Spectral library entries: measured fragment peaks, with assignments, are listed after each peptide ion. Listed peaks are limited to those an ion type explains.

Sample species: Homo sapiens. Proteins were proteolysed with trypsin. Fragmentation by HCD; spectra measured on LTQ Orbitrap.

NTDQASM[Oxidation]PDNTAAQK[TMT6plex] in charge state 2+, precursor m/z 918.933
188.103	6	a2
198.087	4	b2-18
199.071	3	b2-17
200.102	3	QA internal
216.098	18	b2
230.170	9	intact tag
235.074	2	SM[Oxidation] internal
244.092	8	DQ internal
313.113	3	b3-18
314.098	2	b3-17
315.129	5	DQA internal
327.129	5	PDN internal
331.124	5	b3
345.139	3	TDQ internal
376.275	23	y1
441.173	4	b4-18
442.155	4	b4-17
459.182	7	b4
487.305	4	y2-17
504.333	20	y2
512.209	4	b5-18
513.193	4	b5-17
530.220	8	b5
537.291	5	y8^2
575.370	28	y3
599.241	6	b6-18
617.251	3	b6
646.407	21	y4
746.274	5	b7-18
747.263	3	b7-17
747.454	14	y5
844.477	3	y6-17
861.496	19	y6
886.932	14	p-64^2
976.523	6	y7
1055.563	6	y8-18
1056.552	11	y8-17
1073.576	100	y8
1156.614	8	y9-64
1220.608	5	y9
1243.644	15	y10-64
1307.646	6	y10
1314.681	6	y11-64
1378.674	3	y11
Probability: 0.99

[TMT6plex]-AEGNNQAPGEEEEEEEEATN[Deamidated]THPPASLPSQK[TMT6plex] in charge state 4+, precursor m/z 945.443
110.071	11	H immonium
155.081	10	PG internal
230.170	14	intact tag
241.082	14	EE-18 internal
256.128	10	PAS internal
259.092	20	EE internal
284.124	39	PGE internal
301.207	19	b1
344.713	15	y4^2
370.124	13	EEE-18 internal
376.275	13	y1
388.135	10	EEE internal
413.166	41	PGEE internal
430.249	24	b2
466.265	9	PPASL internal
487.271	12	b3
542.209	28	PGEEE internal
577.341	100	y9^2
591.366	13	y3
601.312	29	b4
645.871	12	y10^2
671.251	21	PGEEEE internal
688.417	89	y4
696.394	17	y11^2
715.355	21	b5
753.907	18	y12^2
801.499	11	y5
804.431	14	y13^2
815.418	9	a6
839.951	13	y14^2
843.413	41	b6
886.456	13	a7
888.534	9	y6
897.426	14	b7-17
904.471	9	y15^2
914.450	84	b7
955.768	10	y24^3
968.995	12	y16^2
1033.513	13	y17^2
1056.622	23	y8
1098.037	8	y18^2
1153.675	79	y9
1162.551	9	y19^2
1391.778	8	y11
1433.156	9	y24^2
Probability: 0.99

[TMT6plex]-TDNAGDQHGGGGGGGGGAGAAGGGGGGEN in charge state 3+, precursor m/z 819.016
110.071	7	H immonium
133.060	15	y1
159.076	6	GE-28 internal
187.070	19	GE internal
229.094	5	GGGG internal
230.169	9	intact tag
244.092	21	y2-18
301.113	14	y3-18
358.134	6	y4-18
446.244	20	b2
534.749	8	b8^2
563.260	15	b9^2
591.773	7	b10^2
604.231	14	y8
648.793	7	b12^2
658.241	6	y9-17
677.305	9	b13^2
705.814	7	b14^2
734.323	15	b15^2
762.831	26	b16^2
782.334	7	b17-18^2
791.344	55	b17^2
803.372	46	b6
826.858	35	b18^2
846.366	24	b19-18^2
855.372	100	b19^2
890.891	43	b20^2
926.411	18	b21^2
931.429	26	b7
983.431	5	b23^2
1068.486	14	b8
Probability: 0.99